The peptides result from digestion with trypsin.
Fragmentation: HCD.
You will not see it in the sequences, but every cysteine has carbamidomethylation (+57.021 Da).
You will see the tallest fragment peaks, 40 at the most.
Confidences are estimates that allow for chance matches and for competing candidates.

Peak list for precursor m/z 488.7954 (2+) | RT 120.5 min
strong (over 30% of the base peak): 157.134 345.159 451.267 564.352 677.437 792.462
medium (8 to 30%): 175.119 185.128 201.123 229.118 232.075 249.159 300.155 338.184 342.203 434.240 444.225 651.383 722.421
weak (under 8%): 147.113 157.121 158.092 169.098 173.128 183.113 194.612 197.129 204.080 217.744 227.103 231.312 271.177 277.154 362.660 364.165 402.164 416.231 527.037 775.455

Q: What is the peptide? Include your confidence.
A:
  ALDILYLR	0.99

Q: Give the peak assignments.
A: 175.119 -> y1; 451.267 -> y3; 564.352 -> y4; 677.437 -> y5; 792.462 -> y6; 185.128 -> b2; 300.155 -> b3; 158.092 -> y1-NH3; 271.177 -> y2-NH3; 434.240 -> y3-NH3; 157.134 -> a2; 201.123 -> int(LD-CO); 229.118 -> int(LD); 249.159 -> int(LY-CO); 277.154 -> int(LY); 342.203 -> int(LDI)

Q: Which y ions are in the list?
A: y1, y3, y4, y5 and y6.